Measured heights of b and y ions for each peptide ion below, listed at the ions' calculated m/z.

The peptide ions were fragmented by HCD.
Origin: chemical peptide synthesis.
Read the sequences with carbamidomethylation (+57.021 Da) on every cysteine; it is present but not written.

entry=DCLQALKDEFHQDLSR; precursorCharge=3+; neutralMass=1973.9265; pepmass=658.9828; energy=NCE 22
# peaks
* 729.870 = 100 y12++
* 793.900 = 88 y13++
* 850.442 = 82 y14++
* 451.728 = 78 y7++
* 276.065 = 65 b2+
* 679.314 = 65 b11++
* 637.810 = 47 y10++
* 694.352 = 47 y11++
* 618.321 = 45 y5+
* 800.857 = 41 b13++
* 378.193 = 39 y6++
* 516.249 = 37 y8++
* 375.235 = 27 y3+
* 573.762 = 27 y9++
* 389.149 = 25 b3+
* 1073.493 = 25 b9+
* 743.343 = 22 b12++
* 490.262 = 18 y4+
* 755.379 = 18 y6+
* 944.451 = 18 b8+
* 588.245 = 12 b5+
* 701.329 = 12 b6+
* 517.208 = 10 b4+
* 1220.562 = 10 b10+
* 900.915 = 8 b15++
* 175.119 = 6 y1+
* 262.151 = 4 y2+
* 857.399 = 4 b14++
* 1146.517 = 4 y9+
* 1859.907 = 4 y15+

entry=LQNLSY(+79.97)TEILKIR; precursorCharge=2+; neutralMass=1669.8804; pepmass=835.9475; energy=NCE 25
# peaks
* 715.376 = 100 y11++
* 1202.618 = 58 y9+
* 242.150 = 50 b2+
* 356.193 = 49 b3+
* 1429.745 = 26 y11+
* 416.298 = 24 y3+
* 529.382 = 24 y4+
* 469.277 = 22 b4+
* 872.556 = 21 y7+
* 1115.586 = 20 y8+
* 1315.702 = 16 y10+
* 175.119 = 15 y1+
* 288.203 = 15 y2+
* 779.405 = 12 y12++
* 642.466 = 11 y5+
* 658.355 = 7 y10++
* 556.309 = 6 b5+
* 1142.513 = 6 b9+
* 771.509 = 5 y6+
* 1029.429 = 5 b8+
* 1255.597 = 5 b10+
* 601.813 = 4 y9++
* 799.339 = 4 b6+
* 900.386 = 3 b7+
* 1496.776 = 3 b12+
* 1383.692 = 1 b11+

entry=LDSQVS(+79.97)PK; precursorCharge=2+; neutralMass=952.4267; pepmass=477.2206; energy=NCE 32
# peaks
* 725.323 = 100 y6+
* 840.350 = 80 y7+
* 229.118 = 73 b2+
* 244.166 = 41 y2+
* 411.164 = 27 y3+
* 510.232 = 19 y4+
* 147.113 = 8 y1+
* 444.209 = 4 b4+
* 316.150 = 3 b3+
* 638.291 = 3 y5+
* 363.165 = 2 y6++